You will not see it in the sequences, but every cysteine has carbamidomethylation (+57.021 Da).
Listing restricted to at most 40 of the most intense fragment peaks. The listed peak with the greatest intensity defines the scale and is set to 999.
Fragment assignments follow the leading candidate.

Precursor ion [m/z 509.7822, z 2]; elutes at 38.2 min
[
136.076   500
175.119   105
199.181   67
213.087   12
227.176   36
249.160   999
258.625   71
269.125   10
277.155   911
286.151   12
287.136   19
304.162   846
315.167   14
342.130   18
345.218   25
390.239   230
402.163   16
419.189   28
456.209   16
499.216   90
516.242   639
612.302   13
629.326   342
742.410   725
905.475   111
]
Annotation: y1 +R = 175.119, y2 +E = 304.162, y3 +D = 419.189, y4 +P = 516.242, y4²⁺ = 258.625, y5 +L = 629.326, y5²⁺ = 315.167, y6 +L = 742.410, y7 +Y = 905.475, b2 +LY = 277.155, b3 +L = 390.239, y2-H2O = 286.151, y2-NH3 = 287.136, y3-NH3 = 402.163, y4-NH3 = 499.216, y5-NH3 = 612.302, a2 = 249.160, int(LL-CO) = 199.181, int(PD) = 213.087, int(LL) = 227.176, int(PDE) = 342.130, Y immonium = 136.076
Match: LYLLPDER (confidence 99%)
Modified residues: none
Formula: C47H75N11O14
Calculated monoisotopic mass: 1017.5495 Da
Share of listed intensity explained: 99%
Precursor neutral mass: 1017.550 Da

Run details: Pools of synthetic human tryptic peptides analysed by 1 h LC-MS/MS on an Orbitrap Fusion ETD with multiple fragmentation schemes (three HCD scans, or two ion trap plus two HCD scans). Experimental condition: run type: standard. The data were collected using HCD fragmentation. Material: synthetic peptides.